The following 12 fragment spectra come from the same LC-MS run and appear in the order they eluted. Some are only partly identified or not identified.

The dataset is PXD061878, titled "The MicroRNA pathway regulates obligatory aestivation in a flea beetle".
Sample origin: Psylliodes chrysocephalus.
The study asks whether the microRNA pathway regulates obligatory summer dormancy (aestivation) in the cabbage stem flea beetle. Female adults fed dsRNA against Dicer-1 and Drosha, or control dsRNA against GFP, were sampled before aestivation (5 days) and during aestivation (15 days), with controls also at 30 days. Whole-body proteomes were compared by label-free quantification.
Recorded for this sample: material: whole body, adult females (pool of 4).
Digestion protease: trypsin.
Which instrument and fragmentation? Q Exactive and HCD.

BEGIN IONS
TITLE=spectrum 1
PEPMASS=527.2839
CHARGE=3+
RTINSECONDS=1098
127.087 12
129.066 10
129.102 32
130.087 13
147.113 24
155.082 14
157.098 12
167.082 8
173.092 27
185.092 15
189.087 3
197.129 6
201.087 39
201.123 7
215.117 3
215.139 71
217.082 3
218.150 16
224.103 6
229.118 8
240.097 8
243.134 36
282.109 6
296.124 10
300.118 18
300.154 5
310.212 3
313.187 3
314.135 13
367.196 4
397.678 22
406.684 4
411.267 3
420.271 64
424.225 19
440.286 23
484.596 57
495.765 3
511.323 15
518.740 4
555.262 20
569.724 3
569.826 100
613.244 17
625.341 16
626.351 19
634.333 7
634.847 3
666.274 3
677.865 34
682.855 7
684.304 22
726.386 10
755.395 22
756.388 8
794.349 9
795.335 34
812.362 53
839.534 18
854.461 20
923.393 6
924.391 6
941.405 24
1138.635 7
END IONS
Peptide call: AGPSEPSDPSKPVIAK
How sure: 85%
Alternative assignments: anything else (15%)
Error: +2.9 ppm; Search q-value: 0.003; Neutral mass: 1578.830 Da
Identified fragments: y1 at 147.11, y2 at 218.15, y8 at 839.53, y8++ at 420.27, y11 at 1138.64, y11++ at 569.83, y13++ at 677.87, y14++ at 726.39, y14+++ at 484.60, b2 at 129.07, y1-H2O at 129.10, y1-NH3 at 130.09, y2-NH3 at 201.12, y8-H2O++ at 411.27, y12-H2O++ at 625.34, b11-NH3++ at 518.74, int(PSD-H2O) at 282.11, int(PSE-H2O) at 296.12, int(PSD) at 300.12, int(PVI) at 310.21, int(PSK) at 313.19, int(PSE) at 314.14, int(PSEPSD) at 613.24

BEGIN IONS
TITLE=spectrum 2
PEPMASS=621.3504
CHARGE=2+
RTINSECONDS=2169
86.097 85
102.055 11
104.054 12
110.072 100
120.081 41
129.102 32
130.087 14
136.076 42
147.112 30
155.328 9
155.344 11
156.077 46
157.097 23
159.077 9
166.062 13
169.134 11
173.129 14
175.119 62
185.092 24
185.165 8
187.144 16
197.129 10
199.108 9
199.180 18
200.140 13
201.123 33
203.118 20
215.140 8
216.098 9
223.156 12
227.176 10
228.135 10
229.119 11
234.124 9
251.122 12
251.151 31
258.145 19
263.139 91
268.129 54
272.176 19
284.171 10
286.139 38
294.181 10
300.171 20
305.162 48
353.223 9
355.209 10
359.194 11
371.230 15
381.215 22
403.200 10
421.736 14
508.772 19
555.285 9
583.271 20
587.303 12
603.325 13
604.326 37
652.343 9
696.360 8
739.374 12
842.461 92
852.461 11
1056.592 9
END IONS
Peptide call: SPTIPEENIIK with an M+1 precursor
How sure: 35%
Alternative assignments: anything else (65%)
Neutral mass: 1240.686 Da (M+1 peak)
Identified fragments: y1 at 147.11, y7 at 842.46, y7++ at 421.74, y9 at 1056.59, b2 at 185.09, b3 at 286.14, y1-H2O at 129.10, y1-NH3 at 130.09, y5-NH3++ at 300.17, b3-H2O at 268.13, b4-H2O at 381.22, a2 at 157.10, a3 at 258.15, int(PEENI) at 583.27, int(PEENII) at 696.36, imm(L/I) at 86.10, imm(E) at 102.06

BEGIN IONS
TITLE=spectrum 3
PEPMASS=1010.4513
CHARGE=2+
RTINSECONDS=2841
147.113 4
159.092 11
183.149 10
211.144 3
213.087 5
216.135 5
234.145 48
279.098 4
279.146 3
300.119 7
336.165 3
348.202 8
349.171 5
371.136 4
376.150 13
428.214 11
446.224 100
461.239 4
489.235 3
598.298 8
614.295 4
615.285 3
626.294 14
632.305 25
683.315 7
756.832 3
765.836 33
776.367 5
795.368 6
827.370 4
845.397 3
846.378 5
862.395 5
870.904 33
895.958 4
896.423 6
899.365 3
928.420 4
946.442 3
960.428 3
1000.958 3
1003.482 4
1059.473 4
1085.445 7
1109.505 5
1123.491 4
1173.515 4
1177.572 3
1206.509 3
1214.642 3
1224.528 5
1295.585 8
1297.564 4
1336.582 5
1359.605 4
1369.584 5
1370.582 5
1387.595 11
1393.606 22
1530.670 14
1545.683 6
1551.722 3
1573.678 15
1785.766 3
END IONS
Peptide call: YDPIHGYNYTYWPDSK with an M+1 precursor
How sure: 99%
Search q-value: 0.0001; Neutral mass: 2018.888 Da (M+1 peak)
Identified fragments: y1 at 147.11, y2 at 234.15, y3 at 349.17, y4 at 446.22, y5 at 632.31, y6 at 795.37, y7 at 896.42, y8 at 1059.47, y9 at 1173.52, y10 at 1336.58, y11 at 1393.61, y12 at 1530.67, y12++ at 765.84, y14++ at 870.90, y15++ at 928.42, b2 at 279.10, b3 at 376.15, b4 at 489.24, b5 at 626.29, b6 at 683.32, b7 at 846.38, b8 at 960.43, b9 at 1123.49, b10 at 1224.53, b11 at 1387.60, b12 at 1573.68, b14 at 1785.77, y2-H2O at 216.14, y4-H2O at 428.21, y5-H2O at 614.30, y5-NH3 at 615.29, y12-H2O++ at 756.83, y14-NH3++ at 862.40, b10-H2O at 1206.51, b11-H2O at 1369.58, b11-NH3 at 1370.58, a4 at 461.24, a5 at 598.30, a11 at 1359.61, a12 at 1545.68, int(PI-CO) at 183.15, int(PI) at 211.14, int(DP) at 213.09, int(PDS) at 300.12, int(PIH) at 348.20, imm(W) at 159.09

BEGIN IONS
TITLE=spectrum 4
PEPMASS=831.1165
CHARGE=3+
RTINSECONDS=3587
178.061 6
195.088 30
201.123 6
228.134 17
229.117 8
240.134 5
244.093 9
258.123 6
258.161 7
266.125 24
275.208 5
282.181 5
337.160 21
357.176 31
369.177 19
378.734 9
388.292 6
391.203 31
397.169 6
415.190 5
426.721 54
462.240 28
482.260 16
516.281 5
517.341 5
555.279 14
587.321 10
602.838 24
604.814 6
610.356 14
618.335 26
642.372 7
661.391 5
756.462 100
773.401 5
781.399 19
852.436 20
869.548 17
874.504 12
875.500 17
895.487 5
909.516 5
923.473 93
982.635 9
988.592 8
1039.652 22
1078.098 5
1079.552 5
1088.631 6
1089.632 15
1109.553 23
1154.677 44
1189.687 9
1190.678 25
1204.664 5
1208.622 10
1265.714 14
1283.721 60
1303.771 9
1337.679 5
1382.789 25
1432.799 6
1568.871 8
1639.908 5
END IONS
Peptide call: GHAAPALYAAWVEN[Deamidated]GLIPAAELKK
How sure: 99%
Error: +0.2 ppm; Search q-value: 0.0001; Neutral mass: 2490.328 Da
Identified fragments: y2 at 275.21, y3 at 388.29, y7 at 756.46, y7++ at 378.73, y8 at 869.55, y9 at 982.64, y10 at 1039.65, y11 at 1154.68, y12 at 1283.72, y13 at 1382.79, y14 at 1568.87, y15 at 1639.91, y20++ at 1078.10, b2 at 195.09, b3 at 266.13, b4 at 337.16, b7 at 618.34, b8 at 781.40, b8++ at 391.20, b9 at 852.44, b9++ at 426.72, b10 at 923.47, b10++ at 462.24, b11 at 1109.55, b11++ at 555.28, b12 at 1208.62, b12++ at 604.81, y12-H2O at 1265.71, int(VE-CO) at 201.12, int(VE) at 229.12, int(AAP) at 240.13, int(AW) at 258.12, int(PAL) at 282.18, int(PAAE) at 369.18, int(PAAEL) at 482.26, int(PALYA) at 516.28, int(PALYAA) at 587.32, int(PAAELK) at 610.36

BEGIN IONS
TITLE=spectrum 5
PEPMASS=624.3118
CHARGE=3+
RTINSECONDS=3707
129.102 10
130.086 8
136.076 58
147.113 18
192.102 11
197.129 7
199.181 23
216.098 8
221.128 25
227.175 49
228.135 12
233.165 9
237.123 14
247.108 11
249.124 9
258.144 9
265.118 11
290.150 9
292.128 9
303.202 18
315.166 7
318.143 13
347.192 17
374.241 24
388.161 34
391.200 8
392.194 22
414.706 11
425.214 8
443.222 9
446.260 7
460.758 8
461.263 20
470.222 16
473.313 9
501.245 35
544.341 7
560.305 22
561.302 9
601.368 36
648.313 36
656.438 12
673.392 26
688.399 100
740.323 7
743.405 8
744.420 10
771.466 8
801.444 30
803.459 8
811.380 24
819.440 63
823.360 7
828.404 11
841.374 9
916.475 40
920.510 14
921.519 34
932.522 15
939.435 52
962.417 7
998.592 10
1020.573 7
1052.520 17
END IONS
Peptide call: YTAFAADTLDGALNVAEK with an M+1 precursor
How sure: 99%
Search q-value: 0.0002; Neutral mass: 1869.914 Da (M+1 peak)
Identified fragments: y1 at 147.11, y3 at 347.19, y4 at 446.26, y5 at 560.31, y6 at 673.39, y7 at 744.42, y8 at 801.44, y9 at 916.48, b2 at 265.12, b7 at 740.32, b8 at 841.37, y1-H2O at 129.10, y1-NH3 at 130.09, y2-H2O at 258.14, b2-H2O at 247.11, b3-H2O at 318.14, b8-H2O at 823.36, a2 at 237.12, int(AFA) at 290.15, int(TAFA) at 391.20, imm(Y) at 136.08

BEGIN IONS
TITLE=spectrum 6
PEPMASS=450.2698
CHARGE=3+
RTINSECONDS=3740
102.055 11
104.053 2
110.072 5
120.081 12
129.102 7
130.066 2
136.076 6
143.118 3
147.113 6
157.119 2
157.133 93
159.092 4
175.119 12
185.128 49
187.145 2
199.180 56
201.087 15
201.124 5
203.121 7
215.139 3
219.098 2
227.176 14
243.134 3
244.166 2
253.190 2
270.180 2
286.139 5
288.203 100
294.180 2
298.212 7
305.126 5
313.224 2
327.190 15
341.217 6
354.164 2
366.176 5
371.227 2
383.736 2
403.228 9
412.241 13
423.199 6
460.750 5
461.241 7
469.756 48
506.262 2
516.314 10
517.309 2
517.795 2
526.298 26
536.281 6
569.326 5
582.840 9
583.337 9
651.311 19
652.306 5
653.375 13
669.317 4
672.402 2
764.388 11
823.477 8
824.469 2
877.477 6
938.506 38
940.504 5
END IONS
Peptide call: none found
Neutral mass: 1347.788 Da

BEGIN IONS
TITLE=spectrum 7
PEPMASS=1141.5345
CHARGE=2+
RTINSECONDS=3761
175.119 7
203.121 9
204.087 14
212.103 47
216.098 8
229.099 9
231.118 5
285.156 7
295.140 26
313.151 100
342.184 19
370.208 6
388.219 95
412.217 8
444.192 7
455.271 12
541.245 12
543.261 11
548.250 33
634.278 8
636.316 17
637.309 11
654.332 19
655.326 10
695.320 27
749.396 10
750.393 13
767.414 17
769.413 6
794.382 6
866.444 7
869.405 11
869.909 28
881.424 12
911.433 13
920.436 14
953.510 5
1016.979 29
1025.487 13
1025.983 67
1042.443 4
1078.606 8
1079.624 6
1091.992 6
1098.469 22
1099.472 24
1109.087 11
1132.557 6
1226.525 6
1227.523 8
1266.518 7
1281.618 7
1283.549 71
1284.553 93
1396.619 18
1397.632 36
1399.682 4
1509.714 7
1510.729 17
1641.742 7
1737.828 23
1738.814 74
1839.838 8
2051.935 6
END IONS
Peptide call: VMPNTPMLIGQ[Deamidated]GC[Carbamidomethyl]SVFC[Carbamidomethyl]PGSK with an M+1 precursor
How sure: 55%
Alternative assignments: VMPNTPMLIGQGC[Carbamidomethyl]SVFC[Carbamidomethyl]PGSK with an M+2 precursor (30%)
The 1 Da shift has two readings: isotope or deamidation.
Neutral mass: 2281.054 Da (M+1 peak)
Identified fragments for the leading candidate: y4 at 388.22, y5 at 548.25, y6 at 695.32, y7 at 794.38, y8 at 881.42, y10 at 1098.47, y11 at 1227.52, y12 at 1284.55, y13 at 1397.63, y14 at 1510.73, y15 at 1641.74, y16 at 1738.81, y16++ at 869.91, y17 at 1839.84, y17++ at 920.44, y19++ at 1025.98, b2 at 231.12, b5 at 543.26, y4-H2O at 370.21, y12-H2O at 1266.52, y17-H2O++ at 911.43, y19-H2O++ at 1016.98, b8-H2O at 866.44, a2 at 203.12, int(PN) at 212.10, int(NT) at 216.10, int(PNT-H2O) at 295.14, int(PNT) at 313.15, int(PML) at 342.18, int(MPNT) at 444.19, int(PMLI) at 455.27, int(PNTPM) at 541.25, int(PNTPML) at 654.33, y10 M+1 at 1099.47

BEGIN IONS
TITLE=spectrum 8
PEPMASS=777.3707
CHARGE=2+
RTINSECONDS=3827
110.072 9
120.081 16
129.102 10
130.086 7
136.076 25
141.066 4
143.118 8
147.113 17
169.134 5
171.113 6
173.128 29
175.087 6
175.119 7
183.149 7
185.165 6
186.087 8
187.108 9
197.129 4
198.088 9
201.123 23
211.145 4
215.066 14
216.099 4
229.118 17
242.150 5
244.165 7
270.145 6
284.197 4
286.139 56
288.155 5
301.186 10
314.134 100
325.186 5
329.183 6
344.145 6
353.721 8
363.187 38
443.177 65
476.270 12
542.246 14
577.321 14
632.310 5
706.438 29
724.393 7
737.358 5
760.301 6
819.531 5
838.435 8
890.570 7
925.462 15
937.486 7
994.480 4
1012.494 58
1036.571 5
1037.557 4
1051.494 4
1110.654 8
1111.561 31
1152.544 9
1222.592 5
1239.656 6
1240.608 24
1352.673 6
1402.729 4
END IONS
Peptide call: AN[Deamidated]EGPFSLMTNFPK
How sure: 40%
Alternative assignments: anything else (60%)
Neutral mass: 1552.727 Da
Identified fragments: y1 at 147.11, y2 at 244.17, y6 at 737.36, y8 at 937.49, y1-H2O at 129.10, y1-NH3 at 130.09, imm(F) at 120.08

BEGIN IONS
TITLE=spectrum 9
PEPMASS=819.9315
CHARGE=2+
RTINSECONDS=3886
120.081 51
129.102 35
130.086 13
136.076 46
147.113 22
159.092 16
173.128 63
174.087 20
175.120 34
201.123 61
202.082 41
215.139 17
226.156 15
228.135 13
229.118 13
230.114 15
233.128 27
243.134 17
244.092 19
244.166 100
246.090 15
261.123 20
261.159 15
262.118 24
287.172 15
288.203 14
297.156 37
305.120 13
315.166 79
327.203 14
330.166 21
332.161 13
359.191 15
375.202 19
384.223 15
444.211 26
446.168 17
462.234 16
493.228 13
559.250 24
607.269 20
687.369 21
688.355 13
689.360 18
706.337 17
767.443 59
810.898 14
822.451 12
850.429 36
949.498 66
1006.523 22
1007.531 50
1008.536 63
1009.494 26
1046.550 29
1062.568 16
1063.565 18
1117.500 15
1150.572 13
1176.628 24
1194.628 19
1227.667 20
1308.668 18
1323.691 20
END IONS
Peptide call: NSLFNIVYTQVDPK with an M+1 precursor
How sure: 99%
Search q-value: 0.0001; Neutral mass: 1637.848 Da (M+1 peak)
Identified fragments: y1 at 147.11, y2 at 244.17, y3 at 359.19, y6 at 687.37, y7 at 850.43, y8 at 949.50, y10 at 1176.63, y11 at 1323.69, b2 at 202.08, b3 at 315.17, b4 at 462.23, b6 at 689.36, y1-H2O at 129.10, y1-NH3 at 130.09, y2-H2O at 226.16, b3-H2O at 297.16, b5-NH3 at 559.25, a2 at 174.09, a3 at 287.17, int(SL-CO) at 173.13, int(SL) at 201.12, int(NI) at 228.14, int(TQ) at 230.11, int(LF) at 261.16, int(FN) at 262.12, int(NIV) at 327.20, int(LFN) at 375.20, int(TQVD) at 444.21, imm(F) at 120.08, imm(Y) at 136.08

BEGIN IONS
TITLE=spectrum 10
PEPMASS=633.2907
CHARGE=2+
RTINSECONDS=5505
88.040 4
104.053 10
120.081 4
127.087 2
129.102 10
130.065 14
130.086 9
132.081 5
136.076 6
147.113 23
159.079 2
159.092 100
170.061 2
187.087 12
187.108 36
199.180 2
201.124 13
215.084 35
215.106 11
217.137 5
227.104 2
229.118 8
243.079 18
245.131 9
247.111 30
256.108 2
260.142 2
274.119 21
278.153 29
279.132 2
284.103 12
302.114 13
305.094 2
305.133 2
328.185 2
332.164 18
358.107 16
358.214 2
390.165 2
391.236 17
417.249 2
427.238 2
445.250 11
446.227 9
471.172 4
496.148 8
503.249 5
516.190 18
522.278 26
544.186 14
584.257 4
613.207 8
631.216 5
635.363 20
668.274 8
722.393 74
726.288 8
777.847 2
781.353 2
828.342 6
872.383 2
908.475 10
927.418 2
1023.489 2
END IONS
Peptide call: C[Pyro-carbamidomethyl]VDWSIMLMK
How sure: 75%
Alternative assignments: anything else (25%)
Neutral mass: 1264.567 Da
Identified fragments: y1 at 147.11, y2 at 278.15, y3 at 391.24, y4 at 522.28, y5 at 635.36, y6 at 722.39, y7 at 908.48, b2 at 243.08, b3 at 358.11, b4 at 544.19, b5 at 631.22, y1-H2O at 129.10, y1-NH3 at 130.09, y2-H2O at 260.14, y7-NH3++ at 446.23, y8-H2O++ at 503.25, b5-H2O at 613.21, b6-H2O at 726.29, a2 at 215.08, a4 at 516.19, int(SI) at 201.12, int(IM-CO) at 217.14, int(IM) at 245.13, int(WS-H2O) at 256.11, int(WS) at 274.12, int(DW) at 302.11, int(SIM) at 332.16, int(IML) at 358.21, int(SIML) at 445.25, imm(D) at 88.04, imm(M) at 104.05, imm(W) at 159.09

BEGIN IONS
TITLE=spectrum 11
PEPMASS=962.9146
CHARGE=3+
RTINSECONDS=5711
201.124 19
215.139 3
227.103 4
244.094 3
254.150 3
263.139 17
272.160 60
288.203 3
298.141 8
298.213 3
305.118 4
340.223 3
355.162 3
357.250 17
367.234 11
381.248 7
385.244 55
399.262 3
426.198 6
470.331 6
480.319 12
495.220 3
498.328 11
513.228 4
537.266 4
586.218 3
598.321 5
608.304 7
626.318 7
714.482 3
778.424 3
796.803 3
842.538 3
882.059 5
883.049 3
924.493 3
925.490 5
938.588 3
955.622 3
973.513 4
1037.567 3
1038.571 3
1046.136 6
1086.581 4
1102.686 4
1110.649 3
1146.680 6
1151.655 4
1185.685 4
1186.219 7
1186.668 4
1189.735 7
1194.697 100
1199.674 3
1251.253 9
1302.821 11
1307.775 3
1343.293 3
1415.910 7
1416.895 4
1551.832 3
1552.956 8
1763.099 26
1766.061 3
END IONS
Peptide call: TVALIPAEGASLPIHLLSFLQSLLLIR with an M+1 precursor
How sure: 99%
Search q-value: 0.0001; Neutral mass: 2885.722 Da (M+1 peak)
Identified fragments: y2 at 288.20, y6 at 714.48, y7 at 842.54, y8 at 955.62, y9 at 1102.69, y10 at 1189.74, y11 at 1302.82, y12 at 1415.91, y13 at 1552.96, y15 at 1763.10, y15++ at 882.06, y16++ at 938.59, y19++ at 1046.14, y20++ at 1110.65, y22++ at 1194.70, y23++ at 1251.25, y24++ at 1307.78, y25++ at 1343.29, b2 at 201.12, b3 at 272.16, b4 at 385.24, b5 at 498.33, b23++ at 1186.67, y22-H2O++ at 1185.69, b3-H2O at 254.15, b4-H2O at 367.23, b5-H2O at 480.32, a4 at 357.25, a5 at 470.33, int(PAE) at 298.14, int(ALI) at 298.21, int(PAEG) at 355.16, int(PAEGA) at 426.20, int(PAEGAS) at 513.23

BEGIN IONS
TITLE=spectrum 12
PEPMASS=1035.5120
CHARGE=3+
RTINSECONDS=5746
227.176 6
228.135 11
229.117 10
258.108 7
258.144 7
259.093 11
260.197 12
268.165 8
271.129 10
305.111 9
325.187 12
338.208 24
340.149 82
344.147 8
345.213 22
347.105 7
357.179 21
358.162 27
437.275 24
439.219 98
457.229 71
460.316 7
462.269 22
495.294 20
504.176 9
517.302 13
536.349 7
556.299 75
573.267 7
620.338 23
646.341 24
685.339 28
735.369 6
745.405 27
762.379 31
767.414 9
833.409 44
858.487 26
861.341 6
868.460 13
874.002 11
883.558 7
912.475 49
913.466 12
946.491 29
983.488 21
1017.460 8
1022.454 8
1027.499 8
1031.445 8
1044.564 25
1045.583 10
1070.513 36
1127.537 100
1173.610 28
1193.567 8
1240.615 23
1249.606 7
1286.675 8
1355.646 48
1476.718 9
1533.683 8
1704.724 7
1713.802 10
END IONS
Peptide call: GIPNIYDGDLEEEEEILEWLVEQLEK with an M+2 precursor
How sure: 90%
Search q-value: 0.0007; Neutral mass: 3103.514 Da (M+2 peak)
Identified fragments: y4 at 517.30, y5 at 646.34, y6 at 745.41, y7 at 858.49, y8 at 1044.56, y9 at 1173.61, y10 at 1286.68, b3 at 268.17, b5 at 495.29, y2-H2O at 258.14